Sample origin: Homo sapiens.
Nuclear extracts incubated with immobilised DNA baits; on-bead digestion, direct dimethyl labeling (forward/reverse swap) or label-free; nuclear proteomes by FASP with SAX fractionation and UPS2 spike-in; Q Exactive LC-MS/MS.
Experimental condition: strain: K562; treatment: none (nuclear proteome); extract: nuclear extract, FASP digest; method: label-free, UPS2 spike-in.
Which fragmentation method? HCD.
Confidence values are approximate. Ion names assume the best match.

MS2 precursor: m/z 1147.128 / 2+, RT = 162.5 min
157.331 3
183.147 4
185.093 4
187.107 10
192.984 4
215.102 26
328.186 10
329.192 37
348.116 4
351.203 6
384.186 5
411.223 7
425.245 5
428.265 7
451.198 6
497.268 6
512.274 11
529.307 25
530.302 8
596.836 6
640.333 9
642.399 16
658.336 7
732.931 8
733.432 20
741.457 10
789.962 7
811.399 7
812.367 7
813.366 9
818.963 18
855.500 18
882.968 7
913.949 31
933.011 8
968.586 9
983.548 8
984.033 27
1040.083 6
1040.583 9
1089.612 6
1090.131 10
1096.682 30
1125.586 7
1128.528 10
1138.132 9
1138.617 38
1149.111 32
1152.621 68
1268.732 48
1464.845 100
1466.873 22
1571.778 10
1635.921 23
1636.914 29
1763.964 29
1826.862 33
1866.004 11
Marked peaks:
329.19,y3 +GPR
428.27,y4 +V
529.31,y5 +T
642.40,y6 +I
741.46,y7 +V
855.50,y8 +N
968.59,y9 +L
1096.68,y10 +K
1268.73,y12 +GD
1464.85,y14 +PV
732.93,y14 2+
789.96,y15 2+ +N
1635.92,y16 +G
1763.96,y18 +GA
933.01,y19 2+ +T
983.55,y20 2+ +T
1040.08,y21 2+ +L
1089.61,y22 2+ +V
215.10,b2 +DV
328.19,b3 +L
658.34,b7
882.97,b18 2+
1866.00,b19 +T
411.22,b4-H2O
512.27,b5-H2O
640.33,b7-H2O
811.40,b9-H2O
812.37,b9-NH3
187.11,a2
1138.13,p-H2O 2+
1138.62,p-NH3 2+
497.27,PVGDK internal
1040.58,y21 2+ isotope
1636.91,y16 isotope
Ranking:
- DVLTTGAGNPVGDKLNVITVGPR	99%
Modifications: none
Molecular formula: C99H169N29O33
Calculated mass: 2292.2438 Da
Matched intensity: 63%
Protein match: Catalase (CAT, P04040)
Species: Homo sapiens
Measured neutral mass: 2292.241 Da